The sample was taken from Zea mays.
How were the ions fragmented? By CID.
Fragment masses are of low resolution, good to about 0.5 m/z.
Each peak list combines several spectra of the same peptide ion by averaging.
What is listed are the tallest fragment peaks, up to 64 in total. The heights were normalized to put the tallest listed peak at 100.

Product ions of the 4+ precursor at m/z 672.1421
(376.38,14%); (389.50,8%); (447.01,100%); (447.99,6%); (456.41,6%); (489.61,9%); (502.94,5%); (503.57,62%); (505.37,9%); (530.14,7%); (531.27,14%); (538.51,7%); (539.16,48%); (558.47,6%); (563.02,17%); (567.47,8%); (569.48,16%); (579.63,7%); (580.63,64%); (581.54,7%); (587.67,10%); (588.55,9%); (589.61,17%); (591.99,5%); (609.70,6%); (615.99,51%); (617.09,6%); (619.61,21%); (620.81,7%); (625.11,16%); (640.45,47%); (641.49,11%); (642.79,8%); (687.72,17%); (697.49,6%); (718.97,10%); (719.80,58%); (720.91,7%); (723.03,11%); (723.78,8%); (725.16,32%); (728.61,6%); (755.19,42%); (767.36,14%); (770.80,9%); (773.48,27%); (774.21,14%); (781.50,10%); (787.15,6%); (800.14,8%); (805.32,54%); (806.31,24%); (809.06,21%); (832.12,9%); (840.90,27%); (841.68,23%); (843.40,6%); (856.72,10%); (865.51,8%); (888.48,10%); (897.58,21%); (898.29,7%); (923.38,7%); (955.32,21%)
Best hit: (tmt)-LLLAHDLATAAELK(tmt)DM(ox)EK(tmt)
Estimated probability: 99%
Elemental formula: C111[13C]12H208N25[15N]3O35S
Matched intensity: 62%
Backbone bonds with an ion: 14 of 17
Peak identities:
376.38 → y1 +K(tmt)
505.37 → y2 +E
767.36 → y4 +DM(ox)
563.02 → y5^2 +K(tmt)
619.61 → y6^2 +L
755.19 → y9^2 +AAE
805.32 → y10^2 +T
840.90 → y11^2 +A
897.58 → y12^2 +L
955.32 → y13^2 +D
456.41 → b2 +(tmt)-LL
569.48 → b3 +L
640.45 → b4 +A
389.50 → b5^2 +H
447.01 → b6^2 +D
539.16 → b8^2 +LA
589.61 → b9^2 +T
625.11 → b10^2 +A
725.16 → b12^2 +AE
781.50 → b13^2 +L
580.63 → b9-18^2
615.99 → b10-18^2
503.57 → b7^2 or y9^3
641.49 → b4 13C